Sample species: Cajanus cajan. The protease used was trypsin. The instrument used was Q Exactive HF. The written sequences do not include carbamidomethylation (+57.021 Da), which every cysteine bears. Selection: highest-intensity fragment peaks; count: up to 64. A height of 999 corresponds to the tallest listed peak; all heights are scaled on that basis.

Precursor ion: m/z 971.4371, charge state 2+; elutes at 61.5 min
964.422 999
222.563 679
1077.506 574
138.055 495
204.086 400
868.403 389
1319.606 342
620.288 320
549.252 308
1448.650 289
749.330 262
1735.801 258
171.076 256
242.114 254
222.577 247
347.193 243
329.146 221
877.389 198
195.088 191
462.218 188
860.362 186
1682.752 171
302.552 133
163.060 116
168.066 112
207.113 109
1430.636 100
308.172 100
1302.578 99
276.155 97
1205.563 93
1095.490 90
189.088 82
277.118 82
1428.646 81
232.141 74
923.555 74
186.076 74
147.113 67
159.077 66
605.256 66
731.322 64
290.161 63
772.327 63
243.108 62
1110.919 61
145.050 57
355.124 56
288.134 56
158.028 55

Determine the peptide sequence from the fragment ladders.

The precursor, m/z 971.4371 with charge state 2+, has neutral mass 1940.860 Da.

Stepping through the y ions from the C-terminus, beginning from water plus a proton (19.018):
y1 147.113: +128.095 = K
y2 276.155: +129.042 = E
y3 347.193: +71.038 = A
y4 462.218: +115.025 = D
y5 549.252: +87.034 = S
y6 620.288: +71.036 = A
y7 749.330: +129.042 = E
y8 877.389: +128.059 = Q
y9 964.422: +87.033 = S
y10 1077.506: +113.084 = L/I
y11 1205.563: +128.057 = Q
y12 1319.606: +114.043 = N
y13 1448.650: +129.044 = E
y15 1682.752: +234.102 = a mass that would fit A + Y, or F + S, or H + P
MH+ - last y ion: 259.11 = a mass that would fit C(+57.02) + V, or M + Q

Reading, N- to C-terminus: [259.11][234.102]ENQLSQEASDAEK (unresolved stretches are given as masses). Leu and Ile weigh the same, so both are written L.

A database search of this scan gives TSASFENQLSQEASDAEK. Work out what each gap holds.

TSA weighs 259.117, for the gap of 259.11.
SF weighs 234.100, for the gap of 234.102.
Calculated mass 1940.860 Da; observed 1940.860 Da.

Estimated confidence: secure
Fragment annotation: 147.11 (y1); 276.16 (y2); 347.19 (y3); 462.22 (y4); 549.25 (y5); 620.29 (y6); 749.33 (y7); 877.39 (y8); 964.42 (y9); 1077.51 (y10); 1205.56 (y11); 1319.61 (y12); 1448.65 (y13); 1682.75 (y15); 189.09 (b2); 731.32 (y7-18); 860.36 (y8-17); 1302.58 (y12-17); 1430.64 (y13-18); 171.08 (b2-18); 242.11 (b3-18); 329.15 (b4-18); 605.26 (b6-18); 159.08 (internal SA); 243.11 (internal NQ); 277.12 (internal FE)